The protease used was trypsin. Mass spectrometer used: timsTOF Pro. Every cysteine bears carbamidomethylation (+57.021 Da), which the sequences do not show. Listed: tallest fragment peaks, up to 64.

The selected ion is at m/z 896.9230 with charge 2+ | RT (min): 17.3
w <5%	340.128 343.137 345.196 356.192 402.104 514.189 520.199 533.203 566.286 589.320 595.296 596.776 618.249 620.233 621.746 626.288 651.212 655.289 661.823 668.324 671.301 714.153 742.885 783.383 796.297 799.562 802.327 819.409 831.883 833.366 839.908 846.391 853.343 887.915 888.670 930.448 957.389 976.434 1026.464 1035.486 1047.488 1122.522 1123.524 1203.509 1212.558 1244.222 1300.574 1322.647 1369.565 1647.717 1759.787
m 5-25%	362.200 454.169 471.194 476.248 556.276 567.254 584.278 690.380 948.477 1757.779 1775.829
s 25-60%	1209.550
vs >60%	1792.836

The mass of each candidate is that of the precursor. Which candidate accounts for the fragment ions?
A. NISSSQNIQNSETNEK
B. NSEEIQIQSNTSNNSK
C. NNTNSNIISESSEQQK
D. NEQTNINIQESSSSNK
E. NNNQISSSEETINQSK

Answer: E

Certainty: 99%
Peaks accounted for: y3+ at 362.200, y4+ at 476.248, y5+ at 589.320, y6+ at 690.380, y7+ at 819.409, y8+ at 948.477, y9+ at 1035.486, y10+ at 1122.522, y11+ at 1209.550, y12+ at 1322.647, y12++ at 661.823, y15++ at 839.908, b3+ at 343.137, b4+ at 471.194, b5+ at 584.278, b6+ at 671.301, y8-H2O+ at 930.448, y11-NH3++ at 596.776, b4-NH3+ at 454.169, b5-NH3+ at 567.254, b9-NH3+ at 957.389, b12-NH3+ at 1300.574, parent-H2O++ at 887.915, parent+ at 1792.836, NQI internal at 356.192